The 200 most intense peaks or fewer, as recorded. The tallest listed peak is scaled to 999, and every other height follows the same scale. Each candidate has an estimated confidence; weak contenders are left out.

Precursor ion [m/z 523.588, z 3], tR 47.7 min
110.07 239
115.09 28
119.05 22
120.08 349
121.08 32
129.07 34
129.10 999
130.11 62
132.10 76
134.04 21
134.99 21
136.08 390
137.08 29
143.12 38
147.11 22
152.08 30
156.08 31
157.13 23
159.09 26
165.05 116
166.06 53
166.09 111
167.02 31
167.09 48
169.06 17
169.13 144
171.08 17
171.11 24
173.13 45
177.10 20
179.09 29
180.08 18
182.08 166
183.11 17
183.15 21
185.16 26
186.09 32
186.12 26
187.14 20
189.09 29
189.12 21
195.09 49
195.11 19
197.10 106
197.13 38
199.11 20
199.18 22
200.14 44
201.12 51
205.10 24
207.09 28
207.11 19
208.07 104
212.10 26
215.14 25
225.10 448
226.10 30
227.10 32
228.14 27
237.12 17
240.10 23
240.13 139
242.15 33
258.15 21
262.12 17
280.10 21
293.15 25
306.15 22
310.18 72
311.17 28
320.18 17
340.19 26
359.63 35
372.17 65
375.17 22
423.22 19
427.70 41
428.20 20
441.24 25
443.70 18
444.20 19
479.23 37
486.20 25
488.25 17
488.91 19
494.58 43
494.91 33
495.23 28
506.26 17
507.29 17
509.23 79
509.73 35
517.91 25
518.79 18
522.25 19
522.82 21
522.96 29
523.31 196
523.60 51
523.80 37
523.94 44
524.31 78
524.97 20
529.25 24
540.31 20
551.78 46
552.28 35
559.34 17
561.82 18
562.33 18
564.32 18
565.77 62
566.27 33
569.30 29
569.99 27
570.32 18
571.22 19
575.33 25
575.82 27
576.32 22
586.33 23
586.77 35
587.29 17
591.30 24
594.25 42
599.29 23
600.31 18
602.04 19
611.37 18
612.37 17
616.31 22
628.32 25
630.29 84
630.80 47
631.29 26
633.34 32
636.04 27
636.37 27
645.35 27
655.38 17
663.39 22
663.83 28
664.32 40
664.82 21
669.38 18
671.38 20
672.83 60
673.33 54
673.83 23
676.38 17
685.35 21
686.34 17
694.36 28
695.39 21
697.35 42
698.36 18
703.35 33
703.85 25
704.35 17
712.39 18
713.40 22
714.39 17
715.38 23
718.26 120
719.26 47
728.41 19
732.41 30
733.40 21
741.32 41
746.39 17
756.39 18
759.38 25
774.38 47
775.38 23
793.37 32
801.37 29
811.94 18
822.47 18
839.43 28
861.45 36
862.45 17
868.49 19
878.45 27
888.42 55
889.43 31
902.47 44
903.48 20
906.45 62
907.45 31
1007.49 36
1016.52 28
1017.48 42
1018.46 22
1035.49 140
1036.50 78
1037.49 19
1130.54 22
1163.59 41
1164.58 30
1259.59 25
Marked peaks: y(1) 182.08, y(2) 310.18, y(9)(2+) 599.29, y(10)(2+) 672.83, y(11)(3+) 494.58, b(2) 225.10, b(3) 372.17, b(7)(2+) 427.70, b(8)(2+) 509.23, b(9) 1130.54, b(9)(2+) 565.77, b(10) 1259.59, b(10)(2+) 630.29, y(2)-NH3 293.15, y(5)-H2O 697.35, y(10)-H2O(2+) 663.83, y(10)-NH3(2+) 664.32, b(2)-H2O 207.09, a(2) 197.10, precursor-NH3(3+) 517.91, int. PRDYLE 774.38, imm. H 110.07, imm. F 120.08, imm. Y 136.08, imm. F isotope 121.08, imm. Y isotope 137.08, b(7)(2+) isotope 428.20, y(11)(3+) isotope 494.91, b(8)(2+) isotope 509.73, b(9)(2+) isotope 566.27, b(10)(2+) isotope 630.80, y(10)-NH3(2+) isotope 664.82, y(10)(2+) isotope 673.33, y(10)(2+) 2nd isotope 673.83, y(5)-H2O isotope 698.36, int. PRDYLE isotope 775.38
Top candidate: SHFNPRDYLEKY
Confidence: 0.99
Formula: C72H101N19O21
Calculated monoisotopic mass: 1567.7419 Da
Matched intensity: 31%
Bond coverage: 8 of 11
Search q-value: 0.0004
Source protein: Nicotinamide N-methyltransferase (NNMT, P40261)
Protein positions: 13-24
Organism: Homo sapiens
Precursor neutral mass: 1567.742 Da

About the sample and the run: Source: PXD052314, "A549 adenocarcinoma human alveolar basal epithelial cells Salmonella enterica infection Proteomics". Species in the dataset: Escherichia coli and Homo sapiens. Sample conditions: strain: A549; material: cells. No protease was added before measurement. How were the spectra acquired? On Orbitrap Exploris 480, using HCD.